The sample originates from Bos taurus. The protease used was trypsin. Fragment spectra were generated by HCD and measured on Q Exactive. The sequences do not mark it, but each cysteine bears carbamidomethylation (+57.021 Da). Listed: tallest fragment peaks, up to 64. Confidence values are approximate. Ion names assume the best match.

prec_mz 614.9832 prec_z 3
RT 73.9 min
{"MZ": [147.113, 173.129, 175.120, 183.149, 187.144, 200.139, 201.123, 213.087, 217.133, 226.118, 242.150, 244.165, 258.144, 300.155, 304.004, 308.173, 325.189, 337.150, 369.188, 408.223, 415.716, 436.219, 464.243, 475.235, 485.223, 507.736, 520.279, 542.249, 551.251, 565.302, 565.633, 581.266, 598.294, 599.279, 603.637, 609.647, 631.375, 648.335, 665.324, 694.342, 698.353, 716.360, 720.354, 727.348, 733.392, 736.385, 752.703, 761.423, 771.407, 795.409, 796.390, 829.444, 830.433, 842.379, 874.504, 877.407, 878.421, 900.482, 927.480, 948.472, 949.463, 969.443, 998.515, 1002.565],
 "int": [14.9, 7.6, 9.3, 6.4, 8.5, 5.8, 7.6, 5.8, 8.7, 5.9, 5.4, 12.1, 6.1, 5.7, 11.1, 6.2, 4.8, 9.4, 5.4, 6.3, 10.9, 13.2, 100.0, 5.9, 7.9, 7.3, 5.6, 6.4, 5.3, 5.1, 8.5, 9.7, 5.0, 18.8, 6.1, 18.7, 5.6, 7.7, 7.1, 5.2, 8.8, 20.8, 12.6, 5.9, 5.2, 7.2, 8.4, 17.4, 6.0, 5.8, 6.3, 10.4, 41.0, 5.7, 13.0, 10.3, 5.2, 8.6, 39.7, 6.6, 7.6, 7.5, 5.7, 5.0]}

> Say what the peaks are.
147.11 is y1; 520.28 is y4; 648.34 is y5; 761.42 is y6; 874.50 is y7; 1002.57 is y8; 599.28 is b5; 969.44 is b8; 485.22 is b8^2+; 258.14 is y2-H2O; 213.09 is b2-H2O; 369.19 is b3-H2O; 581.27 is b5-H2O

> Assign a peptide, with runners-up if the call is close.
- ETRPDQNQLLQLMEK, 99%

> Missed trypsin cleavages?
None present.